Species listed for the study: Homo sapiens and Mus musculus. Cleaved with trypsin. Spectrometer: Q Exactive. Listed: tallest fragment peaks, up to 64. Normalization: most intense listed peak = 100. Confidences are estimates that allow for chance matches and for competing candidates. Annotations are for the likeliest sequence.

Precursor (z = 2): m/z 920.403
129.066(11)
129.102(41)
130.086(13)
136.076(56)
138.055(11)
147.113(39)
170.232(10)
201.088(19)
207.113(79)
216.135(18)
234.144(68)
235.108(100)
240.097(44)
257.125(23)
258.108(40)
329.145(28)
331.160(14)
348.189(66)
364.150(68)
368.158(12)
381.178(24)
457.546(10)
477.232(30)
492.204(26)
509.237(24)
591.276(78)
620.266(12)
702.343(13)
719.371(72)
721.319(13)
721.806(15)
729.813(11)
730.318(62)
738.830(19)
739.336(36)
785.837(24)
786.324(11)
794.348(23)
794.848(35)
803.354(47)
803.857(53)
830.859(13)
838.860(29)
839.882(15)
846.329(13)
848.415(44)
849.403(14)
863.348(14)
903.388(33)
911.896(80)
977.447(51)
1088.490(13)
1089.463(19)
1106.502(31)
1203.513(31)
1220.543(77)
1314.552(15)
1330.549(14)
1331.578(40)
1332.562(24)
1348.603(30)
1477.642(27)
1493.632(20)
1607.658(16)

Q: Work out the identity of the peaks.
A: y1 +K at 147.11 | y2 +S at 234.14 | y3 +N at 348.19 | y4 +E at 477.23 | y5 +N at 591.28 | y6 +K at 719.37 | y7 +E at 848.42 | y8 +E at 977.45 | y9 +E at 1106.50 | y10 +N at 1220.54 | y11 +Q at 1348.60 | y12^2 +Q at 738.83 | y13^2 +E at 803.35 | y14^2 +A at 838.86 | b2 +YA at 235.11 | b3 +E at 364.15 | b4 +Q at 492.20 | b5 +Q at 620.27 | b7 +NE at 863.35 | y1-H2O at 129.10 | y1-NH3 at 130.09 | y2-H2O at 216.14 | y3-NH3 at 331.16 | y6-NH3 at 702.34 | y9-H2O at 1088.49 | y9-NH3 at 1089.46 | y10-NH3 at 1203.51 | y11-NH3 at 1331.58 | y12-H2O^2 at 729.81 | y12-NH3^2 at 730.32 | y13-H2O^2 at 794.35 | y13-NH3^2 at 794.85 | b7-NH3 at 846.33 | a2 at 207.11 | p-NH3^2 at 911.90 | int(AE) at 201.09 | int(EQ-H2O) at 240.10 | int(QQ) at 257.13 | int(EQ) at 258.11 | int(AEQ) at 329.15 | imm Y at 136.08 | y13^2 13C at 803.86

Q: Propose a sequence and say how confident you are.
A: YAEQQNEEEKNENSK (confidence 0.99)

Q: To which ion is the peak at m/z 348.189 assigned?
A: m/z 348.189 represents y3, namely the last 3 residues (NSK), charge 1+.

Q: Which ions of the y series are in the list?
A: y1, y2, y3, y4, y5, y6, y7, y8, y9, y10, y11, y12, y13 and y14.